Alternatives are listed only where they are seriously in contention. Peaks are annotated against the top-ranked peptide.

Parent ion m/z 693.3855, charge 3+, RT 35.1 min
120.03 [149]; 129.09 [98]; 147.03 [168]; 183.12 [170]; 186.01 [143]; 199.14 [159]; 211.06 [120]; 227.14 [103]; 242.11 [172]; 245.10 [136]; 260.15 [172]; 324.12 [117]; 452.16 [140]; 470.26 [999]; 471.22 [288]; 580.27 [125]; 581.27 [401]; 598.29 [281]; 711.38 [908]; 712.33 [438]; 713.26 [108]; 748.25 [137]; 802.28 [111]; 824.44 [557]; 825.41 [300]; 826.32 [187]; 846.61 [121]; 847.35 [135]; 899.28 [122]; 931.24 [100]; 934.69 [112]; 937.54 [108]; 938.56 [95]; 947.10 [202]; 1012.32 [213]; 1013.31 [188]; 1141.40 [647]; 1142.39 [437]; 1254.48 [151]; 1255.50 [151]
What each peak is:
ion	m/z
y1 +K	147.03
y2 +L	260.15
y4 +PI	470.26
y5 +Q	598.29
y6 +I	711.38
y7 +I	824.44
y8 +L	937.54
y16^2+	934.69
b2 +LP	211.06
b9	1012.32
b10 +E	1141.40
b11 +L	1254.48
y1-18	129.09
y2-18	242.11
y4-18	452.16
y5-18	580.27
y5-17	581.27
a2	183.12
y4 isotope	471.22
y6 isotope	712.33
y7 isotope	825.41
b10 isotope	1142.39
Matches:
1) LPPPYEEADELIIQPILK	very high
Modifications: none
Calculated monoisotopic mass: 2077.1347 Da
Precursor mass error: -0.0 ppm
Share of listed intensity explained: 74%
Bonds covered: 9 of 17
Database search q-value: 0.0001
Protein match: Kismet, isoform C (kis, B7Z002)
Species: Drosophila melanogaster

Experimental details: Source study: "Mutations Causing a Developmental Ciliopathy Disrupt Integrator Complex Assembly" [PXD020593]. Species in the dataset: Drosophila melanogaster and Homo sapiens. Sample details: strain: S2. The sample was digested using trypsin. The measurements were made on Orbitrap Fusion. Fragments were measured at unit resolution, so match them within 0.5 m/z.